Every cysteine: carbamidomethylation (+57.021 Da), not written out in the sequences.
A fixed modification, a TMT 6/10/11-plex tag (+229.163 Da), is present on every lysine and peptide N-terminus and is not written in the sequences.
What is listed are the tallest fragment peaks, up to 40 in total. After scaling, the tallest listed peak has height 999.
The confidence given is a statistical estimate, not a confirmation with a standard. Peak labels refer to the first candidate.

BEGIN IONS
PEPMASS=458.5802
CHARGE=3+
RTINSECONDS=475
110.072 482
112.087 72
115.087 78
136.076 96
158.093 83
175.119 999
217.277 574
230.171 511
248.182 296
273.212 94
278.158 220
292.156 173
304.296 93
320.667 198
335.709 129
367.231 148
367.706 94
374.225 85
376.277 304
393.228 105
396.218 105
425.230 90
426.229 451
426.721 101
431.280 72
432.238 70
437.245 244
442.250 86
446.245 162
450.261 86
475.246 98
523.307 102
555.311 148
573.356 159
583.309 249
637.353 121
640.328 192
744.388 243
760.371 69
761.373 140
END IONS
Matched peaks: y1 +K = 376.277; y2 +M[+15.9949] = 523.307; y3 +N = 637.353; y4(2+) +P = 367.706; y5(2+) +G = 396.218; b2 +ES = 446.245; b3 +H = 583.309; b3(2+) = 292.156; b4 +G = 640.328; b4(2+) = 320.667; y3-CH4SO = 573.356; y4-CH4SO(2+) = 335.709; a3 = 555.311; parent-CH4SO(3+) = 437.245; immonium H = 110.072; cleaved tag = 230.171
Sequence: ESHGPNM[+15.9949]K (almost certain)
Formula: C52[13C]8H98N14[15N]2O18S
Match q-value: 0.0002
From protein: Intraflagellar transport protein 81 homolog (Ift81, P83829)
Location: 626-633
Species: Rattus norvegicus
Stretches of unproven order: E1-S2

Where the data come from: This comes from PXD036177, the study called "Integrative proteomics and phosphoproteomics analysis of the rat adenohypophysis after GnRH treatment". Material from Rattus norvegicus was analysed. Cleaved with trypsin. Acquisition details: instrument Q Exactive HF, fragmentation HCD.